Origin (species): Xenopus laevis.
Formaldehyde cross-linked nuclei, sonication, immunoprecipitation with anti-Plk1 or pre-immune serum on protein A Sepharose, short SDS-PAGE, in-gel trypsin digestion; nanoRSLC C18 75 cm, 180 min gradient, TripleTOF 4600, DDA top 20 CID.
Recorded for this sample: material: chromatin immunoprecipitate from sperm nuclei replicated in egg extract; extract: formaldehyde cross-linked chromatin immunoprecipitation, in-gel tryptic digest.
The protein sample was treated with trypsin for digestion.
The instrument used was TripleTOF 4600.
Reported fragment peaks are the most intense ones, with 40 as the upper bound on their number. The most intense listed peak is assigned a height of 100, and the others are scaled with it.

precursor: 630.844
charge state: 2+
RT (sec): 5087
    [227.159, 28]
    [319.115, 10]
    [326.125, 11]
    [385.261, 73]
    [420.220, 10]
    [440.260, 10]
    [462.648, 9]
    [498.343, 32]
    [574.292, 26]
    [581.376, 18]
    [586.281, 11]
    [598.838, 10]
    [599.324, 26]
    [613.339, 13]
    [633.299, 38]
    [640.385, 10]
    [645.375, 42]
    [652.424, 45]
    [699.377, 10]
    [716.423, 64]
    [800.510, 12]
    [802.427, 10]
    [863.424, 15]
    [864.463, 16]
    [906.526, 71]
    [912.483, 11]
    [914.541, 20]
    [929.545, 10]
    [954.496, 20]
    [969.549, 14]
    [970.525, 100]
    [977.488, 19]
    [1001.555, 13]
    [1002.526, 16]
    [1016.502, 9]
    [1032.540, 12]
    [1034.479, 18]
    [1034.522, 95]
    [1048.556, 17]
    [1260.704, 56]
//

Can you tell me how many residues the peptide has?
Number of residues: 11.

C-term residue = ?
It is arginine (R).

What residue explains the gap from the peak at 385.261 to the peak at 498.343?
A difference of 113.082 is observed; it matches leucine or isoleucine (L/I), residue mass 113.084.

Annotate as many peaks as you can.
mz,ion
385.26,y3
498.34,y4
645.38,y5
716.42,y6
977.49,y8
1034.52,y9
574.29,y10 2+
699.38,y6-NH3
970.53,y9-CH4SO

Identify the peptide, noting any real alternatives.
LIGNM(ox)AM(ox)LPIR
Confidence: very strong

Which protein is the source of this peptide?
Actin-related protein 2/3 complex subunit 3-A (arpc3-a, A1DPK7), residues 15 to 25; the same sequence is also encoded elsewhere (other genes: 4).

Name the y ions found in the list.
y3, y4, y5, y6, y8, y9 and y10.

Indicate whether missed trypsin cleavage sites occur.
None were missed.